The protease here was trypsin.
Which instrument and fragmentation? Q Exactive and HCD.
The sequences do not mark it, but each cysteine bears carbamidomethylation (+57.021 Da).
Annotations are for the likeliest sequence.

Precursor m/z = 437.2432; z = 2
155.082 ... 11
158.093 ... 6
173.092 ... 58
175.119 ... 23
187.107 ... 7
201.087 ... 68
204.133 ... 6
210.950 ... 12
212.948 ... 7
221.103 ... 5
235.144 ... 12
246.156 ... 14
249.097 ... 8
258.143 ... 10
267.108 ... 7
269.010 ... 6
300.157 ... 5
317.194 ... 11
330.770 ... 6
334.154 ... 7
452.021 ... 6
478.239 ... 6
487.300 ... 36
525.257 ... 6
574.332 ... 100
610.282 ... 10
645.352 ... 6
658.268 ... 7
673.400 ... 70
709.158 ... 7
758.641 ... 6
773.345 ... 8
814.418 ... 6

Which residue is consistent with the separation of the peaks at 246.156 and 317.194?
Observed difference: 71.038. Matching residue: alanine (A). Residue mass: 71.037.

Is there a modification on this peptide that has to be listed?
None.

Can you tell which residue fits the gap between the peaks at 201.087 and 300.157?
For a gap of 99.070, the match is valine (V), with residue mass 99.068.

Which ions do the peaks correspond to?
y1 (175.12), y2 (246.16), y3 (317.19), y5 (487.30), y6 (574.33), y7 (673.40), b2 (201.09), b3 (300.16), y1-NH3 (158.09), a2 (173.09), int. VS (187.11), int. SGL (258.14)

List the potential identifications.
1. AEVSGLAAR (prob. 99%)